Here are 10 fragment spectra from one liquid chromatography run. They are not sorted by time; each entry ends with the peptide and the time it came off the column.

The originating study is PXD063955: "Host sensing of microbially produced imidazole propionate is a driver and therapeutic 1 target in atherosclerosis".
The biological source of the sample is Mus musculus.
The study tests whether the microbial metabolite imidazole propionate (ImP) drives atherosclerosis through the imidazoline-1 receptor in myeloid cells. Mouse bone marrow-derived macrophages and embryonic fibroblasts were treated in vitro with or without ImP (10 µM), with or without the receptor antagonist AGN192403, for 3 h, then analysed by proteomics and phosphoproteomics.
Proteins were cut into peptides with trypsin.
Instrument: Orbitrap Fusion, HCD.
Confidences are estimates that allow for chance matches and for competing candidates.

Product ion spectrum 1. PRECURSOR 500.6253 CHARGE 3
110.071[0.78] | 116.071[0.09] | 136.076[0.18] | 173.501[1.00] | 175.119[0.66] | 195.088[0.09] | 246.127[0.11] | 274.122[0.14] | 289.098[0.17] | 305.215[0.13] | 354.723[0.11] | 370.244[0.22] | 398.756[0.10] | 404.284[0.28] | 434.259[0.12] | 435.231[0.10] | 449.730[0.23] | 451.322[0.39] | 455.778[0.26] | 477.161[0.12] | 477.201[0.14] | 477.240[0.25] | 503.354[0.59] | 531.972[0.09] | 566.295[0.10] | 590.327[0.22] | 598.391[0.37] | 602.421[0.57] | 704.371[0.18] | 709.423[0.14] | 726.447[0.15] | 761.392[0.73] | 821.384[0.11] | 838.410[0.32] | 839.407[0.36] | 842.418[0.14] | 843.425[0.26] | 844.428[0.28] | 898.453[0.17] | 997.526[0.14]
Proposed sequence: [+304.2071]-VVVHGNLTGGSR
Assignment confidence: 99%
Assignments: 175.119 is y1; 477.240 is y5; 590.327 is y6; 704.371 is y7; 761.392 is y8; 898.453 is y9; 449.730 is y9++; 997.526 is y10; 404.284 is b1; 503.354 is b2; 602.421 is b3; 370.244 is b4++; 398.756 is b5++; 455.778 is b6++; 195.088 is internal HG; 110.071 is Imm-H; 305.215 is intact tag
Retention time: 33.4 min

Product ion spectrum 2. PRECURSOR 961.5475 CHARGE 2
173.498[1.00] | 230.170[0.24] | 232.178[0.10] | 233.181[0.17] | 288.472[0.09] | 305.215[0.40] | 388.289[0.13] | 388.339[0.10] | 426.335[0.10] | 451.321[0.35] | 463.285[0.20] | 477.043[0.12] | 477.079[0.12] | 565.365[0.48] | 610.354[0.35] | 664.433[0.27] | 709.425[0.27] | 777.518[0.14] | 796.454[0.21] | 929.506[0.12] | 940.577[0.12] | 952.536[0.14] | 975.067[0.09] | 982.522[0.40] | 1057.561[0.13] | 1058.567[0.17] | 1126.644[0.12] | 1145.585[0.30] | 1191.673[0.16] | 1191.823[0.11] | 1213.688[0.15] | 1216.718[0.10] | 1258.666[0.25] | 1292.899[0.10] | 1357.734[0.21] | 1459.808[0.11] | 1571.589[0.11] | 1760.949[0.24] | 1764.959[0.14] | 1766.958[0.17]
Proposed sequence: [+304.2071]-GTFVSGEYLVNK[+304.2071]
Assignment confidence: 99%
Assignments: 451.321 is y1; 565.365 is y2; 664.433 is y3; 777.518 is y4; 940.577 is y5; 1126.644 is y7; 1213.688 is y8; 1459.808 is y10; 463.285 is b2; 610.354 is b3; 709.425 is b4; 796.454 is b5; 982.522 is b7; 1145.585 is b8; 1258.666 is b9; 1357.734 is b10; 305.215 is intact tag
Retention time: 160.5 min

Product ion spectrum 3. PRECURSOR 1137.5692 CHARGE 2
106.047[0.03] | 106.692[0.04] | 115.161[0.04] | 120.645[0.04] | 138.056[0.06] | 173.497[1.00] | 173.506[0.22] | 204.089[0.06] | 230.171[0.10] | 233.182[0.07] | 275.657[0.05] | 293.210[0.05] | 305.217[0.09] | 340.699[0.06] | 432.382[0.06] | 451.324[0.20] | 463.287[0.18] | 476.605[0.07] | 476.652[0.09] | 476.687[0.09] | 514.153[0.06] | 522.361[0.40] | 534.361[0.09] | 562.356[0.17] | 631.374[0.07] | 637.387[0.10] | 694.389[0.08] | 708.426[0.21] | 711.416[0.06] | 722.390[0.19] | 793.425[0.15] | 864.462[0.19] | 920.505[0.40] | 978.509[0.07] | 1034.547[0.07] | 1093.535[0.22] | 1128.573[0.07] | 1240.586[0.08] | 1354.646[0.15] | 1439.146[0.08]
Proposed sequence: [+304.2071]-GTVC[+57.0215]AANDFNPDADAK[+304.2071]
Assignment confidence: 99%
Assignments: 451.324 is y1; 522.361 is y2; 637.387 is y3; 708.426 is y4; 920.505 is y6; 1034.547 is y7; 463.287 is b2; 562.356 is b3; 722.390 is b4; 793.425 is b5; 864.462 is b6; 978.509 is b7; 1093.535 is b8; 1354.646 is b10; 534.361 is a3; 694.389 is a4; 1128.573 is precursor-H2O++; 305.217 is intact tag
Retention time: 104.9 min

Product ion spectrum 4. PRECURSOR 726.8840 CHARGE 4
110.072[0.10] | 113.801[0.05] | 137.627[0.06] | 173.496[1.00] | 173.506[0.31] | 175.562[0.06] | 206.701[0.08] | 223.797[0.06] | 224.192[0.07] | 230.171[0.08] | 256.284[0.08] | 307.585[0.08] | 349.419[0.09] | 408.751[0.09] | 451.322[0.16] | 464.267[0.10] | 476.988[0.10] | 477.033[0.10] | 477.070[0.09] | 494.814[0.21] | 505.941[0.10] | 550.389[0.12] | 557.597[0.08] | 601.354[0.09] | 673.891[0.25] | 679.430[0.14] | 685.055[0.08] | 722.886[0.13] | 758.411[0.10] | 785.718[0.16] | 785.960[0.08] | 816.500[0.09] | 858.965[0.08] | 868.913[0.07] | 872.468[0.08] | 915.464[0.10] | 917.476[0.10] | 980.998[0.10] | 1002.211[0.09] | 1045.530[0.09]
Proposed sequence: [+304.2071]-NK[+304.2071]HPDEDAVESEEHEVK[+304.2071]
Assignment confidence: 99%
Assignments: 451.322 is y1; 550.389 is y2; 679.430 is y3; 816.500 is y4; 408.751 is y4++; 494.814 is b3++; 722.886 is b7++; 758.411 is b8++; 505.941 is b8+++; 872.468 is b10++; 785.718 is b15+++; 464.267 is y5-H2O++; 110.072 is Imm-H
Retention time: 40.5 min

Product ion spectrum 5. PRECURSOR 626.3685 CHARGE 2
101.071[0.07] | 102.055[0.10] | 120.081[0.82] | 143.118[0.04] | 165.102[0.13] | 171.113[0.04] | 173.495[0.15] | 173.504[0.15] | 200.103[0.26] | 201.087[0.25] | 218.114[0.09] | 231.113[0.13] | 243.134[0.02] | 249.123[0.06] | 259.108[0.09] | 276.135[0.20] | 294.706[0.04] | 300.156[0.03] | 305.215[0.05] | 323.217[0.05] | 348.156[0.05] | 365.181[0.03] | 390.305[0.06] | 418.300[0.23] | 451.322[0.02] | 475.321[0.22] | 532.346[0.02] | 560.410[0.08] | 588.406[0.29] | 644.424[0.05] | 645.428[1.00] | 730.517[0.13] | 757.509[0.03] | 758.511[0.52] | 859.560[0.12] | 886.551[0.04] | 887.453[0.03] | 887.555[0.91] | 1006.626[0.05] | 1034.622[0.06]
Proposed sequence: [+304.2071]-LGLGLEFQA
Assignment confidence: 99%
Assignments: 218.114 is y2; 365.181 is y3; 418.300 is b1; 475.321 is b2; 588.406 is b3; 645.428 is b4; 758.511 is b5; 887.555 is b6; 1034.622 is b7; 200.103 is y2-H2O; 201.087 is y2-NH3; 348.156 is y3-NH3; 390.305 is a1; 560.410 is a3; 730.517 is a5; 859.560 is a6; 1006.626 is a7; 143.118 is internal GL-CO; 171.113 is internal GL; 243.134 is internal LE; 276.135 is internal FQ; 300.156 is internal GLE; 101.071 is Imm-Q; 102.055 is Imm-E; 120.081 is Imm-F; 305.215 is intact tag
Retention time: 287.5 min

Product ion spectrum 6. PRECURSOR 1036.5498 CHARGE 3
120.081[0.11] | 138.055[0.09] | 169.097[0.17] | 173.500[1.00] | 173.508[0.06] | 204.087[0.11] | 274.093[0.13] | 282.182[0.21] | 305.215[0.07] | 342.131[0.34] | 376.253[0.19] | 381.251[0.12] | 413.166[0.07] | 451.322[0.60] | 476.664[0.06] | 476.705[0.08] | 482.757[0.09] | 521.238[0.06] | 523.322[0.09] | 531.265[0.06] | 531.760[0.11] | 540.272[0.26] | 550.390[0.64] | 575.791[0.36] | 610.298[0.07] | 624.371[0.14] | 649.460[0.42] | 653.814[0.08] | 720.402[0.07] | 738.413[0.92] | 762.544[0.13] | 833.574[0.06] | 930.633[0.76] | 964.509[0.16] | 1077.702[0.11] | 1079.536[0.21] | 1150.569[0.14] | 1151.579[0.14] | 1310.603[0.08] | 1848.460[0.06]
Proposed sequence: [+304.2071]-AFTNPEDAC[+57.0215]SFITSANFPALVVK[+304.2071]
Assignment confidence: 99%
Assignments: 451.322 is y1; 550.390 is y2; 649.460 is y3; 762.544 is y4; 833.574 is y5; 930.633 is y6; 1077.702 is y7; 376.253 is b1; 523.322 is b2; 624.371 is b3; 738.413 is b4; 964.509 is b6; 1079.536 is b7; 1150.569 is b8; 1310.603 is b9; 720.402 is b4-H2O; 169.097 is internal PA; 282.182 is internal PAL; 342.131 is internal PED; 381.251 is internal PALV; 413.166 is internal PEDA; 120.081 is Imm-F; 305.215 is intact tag; 1151.579 is b8 isotope
Retention time: 316.1 min

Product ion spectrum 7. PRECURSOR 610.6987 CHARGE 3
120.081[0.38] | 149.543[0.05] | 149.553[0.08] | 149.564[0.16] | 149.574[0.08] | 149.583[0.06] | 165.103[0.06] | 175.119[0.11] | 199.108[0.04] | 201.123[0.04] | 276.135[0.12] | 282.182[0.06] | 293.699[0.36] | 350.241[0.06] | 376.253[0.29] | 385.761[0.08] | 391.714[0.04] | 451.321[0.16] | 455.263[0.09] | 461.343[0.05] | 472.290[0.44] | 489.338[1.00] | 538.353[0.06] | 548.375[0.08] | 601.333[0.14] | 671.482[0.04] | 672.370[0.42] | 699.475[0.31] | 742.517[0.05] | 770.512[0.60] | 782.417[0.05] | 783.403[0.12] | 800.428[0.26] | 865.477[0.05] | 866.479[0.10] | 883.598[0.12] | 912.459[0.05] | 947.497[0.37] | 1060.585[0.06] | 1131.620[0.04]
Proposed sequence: [+304.2071]-AIPLAIFQAEPTVR
Assignment confidence: 99%
Assignments: 175.119 is y1; 472.290 is y4; 601.333 is y5; 672.370 is y6; 800.428 is y7; 947.497 is y8; 1060.585 is y9; 1131.620 is y10; 376.253 is b1; 489.338 is b2; 699.475 is b4; 770.512 is b5; 883.598 is b6; 455.263 is y4-NH3; 782.417 is y7-H2O; 783.403 is y7-NH3; 391.714 is y7-H2O++; 461.343 is a2; 671.482 is a4; 742.517 is a5; 199.108 is internal PT; 201.123 is internal TV; 276.135 is internal FQ; 282.182 is internal PLA; 120.081 is Imm-F
Retention time: 262.3 min

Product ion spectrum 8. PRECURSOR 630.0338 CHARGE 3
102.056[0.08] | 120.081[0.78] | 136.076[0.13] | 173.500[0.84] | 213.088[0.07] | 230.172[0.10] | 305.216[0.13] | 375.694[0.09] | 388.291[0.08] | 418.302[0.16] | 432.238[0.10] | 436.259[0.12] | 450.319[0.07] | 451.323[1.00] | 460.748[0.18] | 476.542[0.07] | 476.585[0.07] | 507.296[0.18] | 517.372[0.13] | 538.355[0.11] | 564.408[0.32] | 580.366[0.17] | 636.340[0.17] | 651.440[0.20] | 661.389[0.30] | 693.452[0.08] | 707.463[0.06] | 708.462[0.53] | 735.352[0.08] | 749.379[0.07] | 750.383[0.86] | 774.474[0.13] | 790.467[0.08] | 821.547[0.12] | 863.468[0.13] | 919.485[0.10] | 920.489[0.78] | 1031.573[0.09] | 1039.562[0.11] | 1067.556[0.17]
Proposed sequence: [+304.2071]-MAENLGFLGSLK[+304.2071]
Assignment confidence: 99%
Assignments: 451.323 is y1; 564.408 is y2; 651.440 is y3; 708.462 is y4; 821.547 is y5; 436.259 is b1; 507.296 is b2; 636.340 is b3; 750.383 is b4; 863.468 is b5; 920.489 is b6; 1067.556 is b7; 1039.562 is a7; 102.056 is Imm-E; 120.081 is Imm-F; 305.216 is intact tag
Retention time: 256.8 min

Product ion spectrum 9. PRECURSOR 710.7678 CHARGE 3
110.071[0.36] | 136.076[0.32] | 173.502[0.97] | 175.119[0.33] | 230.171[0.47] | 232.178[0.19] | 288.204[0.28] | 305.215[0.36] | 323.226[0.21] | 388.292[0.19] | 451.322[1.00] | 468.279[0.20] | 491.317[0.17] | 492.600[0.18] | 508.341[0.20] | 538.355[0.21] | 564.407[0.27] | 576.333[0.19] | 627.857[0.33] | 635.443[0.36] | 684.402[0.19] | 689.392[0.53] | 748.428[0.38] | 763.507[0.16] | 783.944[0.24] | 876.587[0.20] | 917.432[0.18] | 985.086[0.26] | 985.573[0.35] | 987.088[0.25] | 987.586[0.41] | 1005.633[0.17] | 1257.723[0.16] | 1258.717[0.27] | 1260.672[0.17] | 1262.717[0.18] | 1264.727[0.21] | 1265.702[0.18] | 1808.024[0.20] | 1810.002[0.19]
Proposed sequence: [+304.2071]-K[+304.2071]QMEELQALK[+304.2071]
Assignment confidence: 90%
Assignments: 451.322 is y1; 564.407 is y2; 635.443 is y3; 763.507 is y4; 876.587 is y5; 1005.633 is y6; 627.857 is b5++; 684.402 is b6++; 748.428 is b7++; 783.944 is b8++; 305.215 is intact tag
Retention time: 118.0 min

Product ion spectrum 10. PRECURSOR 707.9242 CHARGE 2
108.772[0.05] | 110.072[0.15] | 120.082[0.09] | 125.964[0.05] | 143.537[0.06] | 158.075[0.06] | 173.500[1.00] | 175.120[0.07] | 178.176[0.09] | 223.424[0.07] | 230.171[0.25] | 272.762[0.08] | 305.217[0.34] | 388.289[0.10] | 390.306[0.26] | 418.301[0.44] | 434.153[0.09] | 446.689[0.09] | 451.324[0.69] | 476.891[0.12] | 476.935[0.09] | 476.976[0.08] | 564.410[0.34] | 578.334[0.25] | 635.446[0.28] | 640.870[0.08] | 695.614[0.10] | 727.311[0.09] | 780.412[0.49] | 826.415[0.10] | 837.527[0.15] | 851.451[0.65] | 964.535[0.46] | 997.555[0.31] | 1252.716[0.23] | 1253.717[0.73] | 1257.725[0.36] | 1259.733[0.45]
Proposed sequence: [+304.2071]-LC[+57.0215]MAALK[+304.2071]
Assignment confidence: 99%
Assignments: 451.324 is y1; 564.410 is y2; 635.446 is y3; 837.527 is y5; 997.555 is y6; 418.301 is b1; 578.334 is b2; 780.412 is b4; 851.451 is b5; 964.535 is b6; 390.306 is a1; 434.153 is internal C[+57.0215]MAA; 305.217 is intact tag
Retention time: 145.0 min